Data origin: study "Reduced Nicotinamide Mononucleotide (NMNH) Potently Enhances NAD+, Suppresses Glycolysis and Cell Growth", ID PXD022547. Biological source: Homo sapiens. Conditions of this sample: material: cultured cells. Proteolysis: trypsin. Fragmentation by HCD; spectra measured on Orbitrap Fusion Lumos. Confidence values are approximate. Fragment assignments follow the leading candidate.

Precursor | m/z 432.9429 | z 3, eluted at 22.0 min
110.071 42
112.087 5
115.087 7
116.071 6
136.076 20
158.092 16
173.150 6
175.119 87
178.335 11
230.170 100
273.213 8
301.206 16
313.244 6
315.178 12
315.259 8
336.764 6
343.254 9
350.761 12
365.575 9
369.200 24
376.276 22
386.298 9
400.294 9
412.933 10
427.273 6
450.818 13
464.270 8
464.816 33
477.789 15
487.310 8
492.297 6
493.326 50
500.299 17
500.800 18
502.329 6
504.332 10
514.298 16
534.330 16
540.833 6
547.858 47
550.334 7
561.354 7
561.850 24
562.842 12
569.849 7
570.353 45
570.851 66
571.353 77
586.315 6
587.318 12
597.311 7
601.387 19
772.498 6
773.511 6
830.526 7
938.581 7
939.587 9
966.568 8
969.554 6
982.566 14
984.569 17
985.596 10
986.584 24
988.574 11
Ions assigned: 230.170 = intact tag, 175.119 = y1, 493.326 = b5^2+, 110.071 = Imm-H, 464.816 = b4^2+, 369.200 = y3, 561.850 = b6^2+, 158.092 = y1-17, 477.789 = y6^2+, 350.761 = b2^2+, 400.294 = b3^2+, 343.254 = b1, 315.259 = a1, 597.311 = y5, 427.273 = precursor-17^3+, 112.087 = Imm-R-17
Sequence: [+229.1629]-LK[+229.1629]VEGHR (99%)
Calculated mass: 1295.8079 Da
Precursor mass error: -0.8 ppm
Bonds covered: 6 of 6
Protein match: Aminoacylase-1 (ACY1, Q03154)
Residues: 128-134
Species: Homo sapiens
Residues the ladder does not order: none